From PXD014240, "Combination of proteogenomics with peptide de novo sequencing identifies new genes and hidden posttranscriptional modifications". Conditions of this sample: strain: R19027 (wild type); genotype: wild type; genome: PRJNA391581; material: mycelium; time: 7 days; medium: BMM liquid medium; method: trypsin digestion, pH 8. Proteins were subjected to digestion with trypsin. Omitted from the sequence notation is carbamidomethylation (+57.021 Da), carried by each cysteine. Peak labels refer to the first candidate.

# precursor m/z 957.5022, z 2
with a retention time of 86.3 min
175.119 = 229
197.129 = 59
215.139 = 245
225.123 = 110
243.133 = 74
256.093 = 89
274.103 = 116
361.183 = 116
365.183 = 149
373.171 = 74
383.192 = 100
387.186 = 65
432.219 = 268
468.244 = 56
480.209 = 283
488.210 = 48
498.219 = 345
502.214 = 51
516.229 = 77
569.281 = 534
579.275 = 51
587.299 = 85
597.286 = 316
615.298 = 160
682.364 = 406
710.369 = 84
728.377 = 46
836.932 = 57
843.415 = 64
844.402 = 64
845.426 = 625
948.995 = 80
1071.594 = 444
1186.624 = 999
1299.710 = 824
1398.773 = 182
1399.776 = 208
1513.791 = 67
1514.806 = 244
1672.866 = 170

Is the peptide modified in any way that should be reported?
None.

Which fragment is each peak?
175.119 -> y1, 215.139 -> a2, 225.123 -> b2-H2O, 243.133 -> b2, 256.093 -> internal GTD-H2O, 274.103 -> internal GTD, 361.183 -> y3, 373.171 -> internal GTDV, 383.192 -> b4-H2O, 387.186 -> internal LGTD, 432.219 -> y4, 498.219 -> b5-H2O, 516.229 -> b5, 569.281 -> y5, 587.299 -> a6, 597.286 -> b6-H2O, 615.298 -> b6, 682.364 -> y6, 710.369 -> b7-H2O, 728.377 -> b7, 843.415 -> b8, 845.426 -> y7, 948.995 -> parent-NH3^2, 1071.594 -> y9, 1186.624 -> y10, 1299.710 -> y11, 1398.773 -> y12, 1399.776 -> y12 13C, 1513.791 -> y13

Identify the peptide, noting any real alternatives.
ELGTDVIDILYLHAADR
Match probability: 99%